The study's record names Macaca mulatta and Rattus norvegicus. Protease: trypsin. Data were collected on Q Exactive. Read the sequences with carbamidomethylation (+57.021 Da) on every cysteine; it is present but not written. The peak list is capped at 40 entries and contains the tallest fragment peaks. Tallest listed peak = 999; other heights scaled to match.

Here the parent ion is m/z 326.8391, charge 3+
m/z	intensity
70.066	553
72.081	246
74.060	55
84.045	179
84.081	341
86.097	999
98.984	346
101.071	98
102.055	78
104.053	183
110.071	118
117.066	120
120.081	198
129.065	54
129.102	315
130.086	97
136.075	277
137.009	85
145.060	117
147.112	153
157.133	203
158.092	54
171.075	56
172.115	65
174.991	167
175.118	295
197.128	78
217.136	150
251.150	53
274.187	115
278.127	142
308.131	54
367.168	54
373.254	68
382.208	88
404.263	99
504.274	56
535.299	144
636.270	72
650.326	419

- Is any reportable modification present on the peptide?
  None to report.

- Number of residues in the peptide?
  9 residues in total.

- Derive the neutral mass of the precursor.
  It is 977.495 Da, since (m/z − 1.00728) × 3 gives that value.

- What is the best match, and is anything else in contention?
  SGAIDMTKR
Conf.: 0.99
Other contenders: none

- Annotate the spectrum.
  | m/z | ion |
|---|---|
| 86.097 | imm. L/I |
| 650.326 | y5 |
| 84.081 | imm. K-NH3 |
| 175.118 | y1 |
| 104.053 | imm. M |
| 535.299 | y4 |
| 117.066 | a2 |
| 145.060 | b2 |
| 404.263 | y3 |
| 382.208 | y6 2+ |
| 74.060 | imm. T |
| 158.092 | y1-NH3 |

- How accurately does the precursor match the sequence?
  Theoretical m/z 326.8394; mass error -1.0 ppm.

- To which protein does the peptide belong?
  Ankyrin 2 (ANK2, F7H4E8, Macaca mulatta), residues 3110 to 3118 (not unique: other genes encoding it, 3).